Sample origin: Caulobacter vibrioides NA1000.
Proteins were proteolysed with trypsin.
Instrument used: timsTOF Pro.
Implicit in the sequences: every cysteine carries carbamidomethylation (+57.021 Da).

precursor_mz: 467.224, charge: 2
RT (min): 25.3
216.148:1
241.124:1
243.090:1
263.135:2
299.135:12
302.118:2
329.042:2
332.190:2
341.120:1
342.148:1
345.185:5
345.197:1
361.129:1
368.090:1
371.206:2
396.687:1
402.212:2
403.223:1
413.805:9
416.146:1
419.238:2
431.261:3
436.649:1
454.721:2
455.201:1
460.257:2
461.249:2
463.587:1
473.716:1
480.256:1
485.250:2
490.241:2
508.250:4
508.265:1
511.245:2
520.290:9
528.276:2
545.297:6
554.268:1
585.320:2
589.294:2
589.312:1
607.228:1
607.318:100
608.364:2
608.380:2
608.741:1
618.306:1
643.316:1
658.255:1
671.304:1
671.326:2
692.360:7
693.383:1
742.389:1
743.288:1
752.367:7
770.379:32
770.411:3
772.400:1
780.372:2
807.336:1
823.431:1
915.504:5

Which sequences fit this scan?
YYSTRPF [firm, 99%]

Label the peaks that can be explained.
263.135 y2; 299.135 a2; 345.185 int. STR; 402.212 y3-NH3; 419.238 y3; 508.250 int. YSTR; 520.290 y4; 589.312 y5-H2O; 607.318 y5; 643.316 a5; 671.304 b5; 752.367 y6-H2O; 770.379 y6